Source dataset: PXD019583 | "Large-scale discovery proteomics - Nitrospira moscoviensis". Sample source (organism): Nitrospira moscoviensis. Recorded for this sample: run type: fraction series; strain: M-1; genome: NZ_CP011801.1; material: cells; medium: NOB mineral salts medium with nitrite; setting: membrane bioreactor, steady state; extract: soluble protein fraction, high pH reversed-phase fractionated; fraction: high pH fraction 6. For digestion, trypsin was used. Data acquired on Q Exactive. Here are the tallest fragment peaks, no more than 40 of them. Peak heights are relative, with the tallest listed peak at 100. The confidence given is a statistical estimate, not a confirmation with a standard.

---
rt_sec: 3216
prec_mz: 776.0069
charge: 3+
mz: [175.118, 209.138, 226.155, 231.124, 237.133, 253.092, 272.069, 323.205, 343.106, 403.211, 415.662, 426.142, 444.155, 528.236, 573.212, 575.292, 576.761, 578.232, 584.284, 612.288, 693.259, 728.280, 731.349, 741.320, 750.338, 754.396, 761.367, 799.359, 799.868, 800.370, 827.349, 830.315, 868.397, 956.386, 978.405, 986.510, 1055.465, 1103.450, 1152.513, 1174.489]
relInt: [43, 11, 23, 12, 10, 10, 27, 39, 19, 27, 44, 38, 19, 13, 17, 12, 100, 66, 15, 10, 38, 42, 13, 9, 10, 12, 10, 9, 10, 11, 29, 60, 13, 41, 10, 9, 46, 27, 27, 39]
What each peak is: y1 +R at 175.118, y5 at 578.232, y6 +D at 693.259, y7 +H at 830.315, y7(2+) at 415.662, y9 +PK at 1055.465, y9(2+) at 528.236, y10 +P at 1152.513, y10(2+) at 576.761, y11(2+) +A at 612.288, y13(2+) +EF at 750.338, y14(2+) +V at 799.868, y15(2+) +H at 868.397, b2 +C[Carbamidomethyl]Q[Ammonia-loss] at 272.069, b3 +A at 343.106, b4 +T at 444.155, b6 +FH at 728.280, b7 +V at 827.349, b8 +E at 956.386, b9 +F at 1103.450, b10 +A at 1174.489, y13-H2O(2+) at 741.320, b4-H2O at 426.142, b5-H2O at 573.212, int. HV-CO at 209.138, int. PK at 226.155, int. HV at 237.133, int. HD at 253.092, int. PPK at 323.205, int. PPKHD at 575.292, y14(2+) 13C at 800.370
Sequence: C[Carbamidomethyl]Q[Ammonia-loss]ATFHVEFAPPKHDGAC[Carbamidomethyl]DR
Conf.: fair